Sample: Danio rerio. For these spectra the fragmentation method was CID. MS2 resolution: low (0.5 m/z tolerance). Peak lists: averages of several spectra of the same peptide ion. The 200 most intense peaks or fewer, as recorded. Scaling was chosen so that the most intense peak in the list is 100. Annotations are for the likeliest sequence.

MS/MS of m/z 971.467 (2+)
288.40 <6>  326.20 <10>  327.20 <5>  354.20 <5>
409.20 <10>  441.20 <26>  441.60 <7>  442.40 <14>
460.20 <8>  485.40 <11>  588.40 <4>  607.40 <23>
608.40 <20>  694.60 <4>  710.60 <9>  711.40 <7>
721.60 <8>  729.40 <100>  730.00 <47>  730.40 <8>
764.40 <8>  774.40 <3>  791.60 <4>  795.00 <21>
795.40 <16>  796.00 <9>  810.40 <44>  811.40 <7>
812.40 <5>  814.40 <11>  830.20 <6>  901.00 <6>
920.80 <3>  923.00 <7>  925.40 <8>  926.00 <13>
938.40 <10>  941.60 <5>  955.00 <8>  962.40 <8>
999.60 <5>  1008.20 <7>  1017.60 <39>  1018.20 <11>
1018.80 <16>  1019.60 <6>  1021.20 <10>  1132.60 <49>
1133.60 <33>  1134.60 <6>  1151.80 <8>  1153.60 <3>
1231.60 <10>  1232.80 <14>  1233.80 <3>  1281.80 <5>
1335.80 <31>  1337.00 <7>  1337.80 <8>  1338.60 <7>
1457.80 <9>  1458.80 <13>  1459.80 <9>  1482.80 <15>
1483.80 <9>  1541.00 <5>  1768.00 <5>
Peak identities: 288.40 = y(2), 460.20 = y(4), 607.40 = y(5), 791.60 = y(7), 1017.60 = y(9), 1132.60 = y(10), 1231.60 = y(11), 1457.80 = y(13), 729.40 = y(13) 2+, 795.00 = y(14) 2+, 354.20 = b(3), 485.40 = b(4), 711.40 = b(6), 810.40 = b(7), 925.40 = b(8), 1335.80 = b(12), 1482.80 = b(13), 1768.00 = b(16), 774.40 = y(7)-NH3, 999.60 = y(9)-H2O, 326.20 = a(3), 811.40 = b(7) M+1, 1133.60 = y(10) M+1, 1337.00 = b(12) M+1, 1483.80 = b(13) M+1
Best hit: Q(-17.03)IEMPEVDPEAIFGDLR
Confidence: 0.99
Runners-up: none in contention
Mods: cyclisation to pyroglutamate on Q1; Molecular formula: C86H132N20O29S; Share of listed intensity explained: 54%; Cleavages seen: 10 of 16; Order taken from the database: Q1-E3, P5-E6, P9-E10, A11-I12, G14-D15